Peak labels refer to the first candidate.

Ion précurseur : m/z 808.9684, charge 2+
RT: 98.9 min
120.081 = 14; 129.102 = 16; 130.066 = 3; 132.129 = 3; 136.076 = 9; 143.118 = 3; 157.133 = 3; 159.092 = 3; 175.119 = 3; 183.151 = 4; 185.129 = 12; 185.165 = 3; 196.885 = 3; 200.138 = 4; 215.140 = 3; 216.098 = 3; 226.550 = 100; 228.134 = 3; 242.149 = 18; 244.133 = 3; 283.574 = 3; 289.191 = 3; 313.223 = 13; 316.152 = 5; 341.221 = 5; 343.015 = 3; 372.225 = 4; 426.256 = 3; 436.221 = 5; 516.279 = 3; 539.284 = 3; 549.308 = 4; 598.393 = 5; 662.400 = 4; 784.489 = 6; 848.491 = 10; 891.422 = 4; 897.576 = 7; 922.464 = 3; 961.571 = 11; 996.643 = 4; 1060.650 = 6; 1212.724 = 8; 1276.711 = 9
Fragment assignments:
* 289.191 = y(3)+ +AAK
* 436.221 = y(4)+ +M[Oxidation]
* 549.308 = y(5)+ +L
* 662.400 = y(6)+ +L
* 848.491 = y(8)+ +SV
* 961.571 = y(9)+ +L
* 1060.650 = y(10)+ +V
* 1276.711 = y(12)+ +SE
* 185.129 = b(2)+ +LA
* 242.149 = b(3)+ +G
* 341.221 = b(4)+ +V
* 129.102 = y(1)-H2O+
* 200.138 = y(2)-H2O+
* 372.225 = y(4)-CH4SO+
* 598.393 = y(6)-CH4SO+
* 784.489 = y(8)-CH4SO+
* 897.576 = y(9)-CH4SO+
* 996.643 = y(10)-CH4SO+
* 1212.724 = y(12)-CH4SO+
* 539.284 = b(6)-H2O+
* 157.133 = a(2)+
* 313.223 = a(4)+
* 228.134 = int AGV
* 316.152 = int VSE
ID: LAGVSEVLSVLLM[Oxidation]AAK - 0.99
Elemental formula: C72H129N17O22S | Calculated mass: 1615.9219 Da | Explained intensity: 49% | Bonds covered: 10 of 15 | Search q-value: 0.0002

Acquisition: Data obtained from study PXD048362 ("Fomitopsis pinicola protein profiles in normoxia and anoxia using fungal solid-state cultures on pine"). Sample from Fomitopsis pinicola. Digestion protease: trypsin. Measurements were performed with Orbitrap Exploris 480 as the instrument.